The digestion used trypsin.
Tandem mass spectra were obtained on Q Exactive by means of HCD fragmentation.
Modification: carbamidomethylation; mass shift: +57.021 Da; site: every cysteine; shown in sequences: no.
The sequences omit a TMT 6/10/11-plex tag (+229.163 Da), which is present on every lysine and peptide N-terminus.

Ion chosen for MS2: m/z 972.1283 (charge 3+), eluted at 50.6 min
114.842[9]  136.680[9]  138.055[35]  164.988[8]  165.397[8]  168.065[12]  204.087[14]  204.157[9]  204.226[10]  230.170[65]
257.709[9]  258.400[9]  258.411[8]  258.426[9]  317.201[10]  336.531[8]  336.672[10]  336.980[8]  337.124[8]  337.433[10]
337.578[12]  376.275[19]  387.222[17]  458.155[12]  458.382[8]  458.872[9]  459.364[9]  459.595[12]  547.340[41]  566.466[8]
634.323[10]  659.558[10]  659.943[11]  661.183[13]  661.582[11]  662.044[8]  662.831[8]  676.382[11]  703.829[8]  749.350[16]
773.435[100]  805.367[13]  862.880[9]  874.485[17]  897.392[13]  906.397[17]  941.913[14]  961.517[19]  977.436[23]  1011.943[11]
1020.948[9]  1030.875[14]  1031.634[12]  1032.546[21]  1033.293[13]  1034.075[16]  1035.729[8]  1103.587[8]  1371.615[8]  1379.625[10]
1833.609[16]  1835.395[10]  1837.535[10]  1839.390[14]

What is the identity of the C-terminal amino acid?
Lysine [K].

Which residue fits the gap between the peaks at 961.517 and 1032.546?
The gap amounts to 71.029; the matching residue is alanine (A) at residue mass 71.037.

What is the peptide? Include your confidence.
1. SSTEDRTEEAAACSSAASTPEGNK (99%)

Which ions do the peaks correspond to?
tag ion at 230.170, b1 at 317.201, y1 at 376.275, y5²⁺ at 387.222, y3 at 547.340, b4 at 634.323, y4 at 676.382, b11²⁺ at 703.829, b5 at 749.350, y5 at 773.435, b14²⁺ at 862.880, y6 at 874.485, b15-H2O²⁺ at 897.392, b15²⁺ at 906.397, b16²⁺ at 941.913, y7 at 961.517, b17²⁺ at 977.436, b18-H2O²⁺ at 1011.943, b18²⁺ at 1020.948, y8 at 1032.546, y9 at 1103.587

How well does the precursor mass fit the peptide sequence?
The theoretical m/z is 972.1294, which gives an error of -1.1 ppm.

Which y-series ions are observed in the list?
y1, y3, y4, y5, y6, y7, y8 and y9.

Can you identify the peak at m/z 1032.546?
That's y8 at m/z 1032.546, in other words the last 8 residues (ASTPEGNK), charge 1+.